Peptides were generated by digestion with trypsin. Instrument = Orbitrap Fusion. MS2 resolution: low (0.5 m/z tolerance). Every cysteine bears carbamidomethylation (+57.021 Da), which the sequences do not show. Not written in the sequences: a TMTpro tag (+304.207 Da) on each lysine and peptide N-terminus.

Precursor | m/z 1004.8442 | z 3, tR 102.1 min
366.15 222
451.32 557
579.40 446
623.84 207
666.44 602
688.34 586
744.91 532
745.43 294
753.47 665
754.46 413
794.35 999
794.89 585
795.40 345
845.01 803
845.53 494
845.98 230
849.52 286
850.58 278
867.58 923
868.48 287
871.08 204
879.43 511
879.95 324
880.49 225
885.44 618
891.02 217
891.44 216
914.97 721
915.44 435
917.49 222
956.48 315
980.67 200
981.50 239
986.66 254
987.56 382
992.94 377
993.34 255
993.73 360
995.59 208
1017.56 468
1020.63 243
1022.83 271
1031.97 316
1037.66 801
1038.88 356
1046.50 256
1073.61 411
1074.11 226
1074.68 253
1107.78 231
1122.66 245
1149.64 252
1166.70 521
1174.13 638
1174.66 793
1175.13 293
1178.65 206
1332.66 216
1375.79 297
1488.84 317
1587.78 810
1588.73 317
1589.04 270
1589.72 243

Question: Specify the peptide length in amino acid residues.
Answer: 22 residues.

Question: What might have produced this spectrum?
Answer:
1. MCASYSELELVTSAEGLNSSQK: confident

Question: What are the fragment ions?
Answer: y1 451.32, y2 579.40, y3 666.44, y4 753.47, y5 867.58, y6 980.67, y7 1037.66, y8 1166.70, b5 917.49, b8++ 623.84, b9 1375.79, b10 1488.84, b11 1587.78, b11++ 794.35, b12++ 845.01, b17++ 1073.61, y5-H2O 849.52, y7-NH3 1020.63, y8-NH3 1149.64, b13-H2O++ 879.43, b14-H2O++ 914.97, y5 iso1 868.48, b11 iso1 1588.73

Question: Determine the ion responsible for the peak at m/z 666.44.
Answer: For m/z 666.44, the assignment is y3: the last 3 residues (SQK), charge 1+.

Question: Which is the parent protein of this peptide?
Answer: Dipeptidase 3 (DPEP3, F7G4B9), residues 192 to 213 (not unique: other genes encoding it, 1).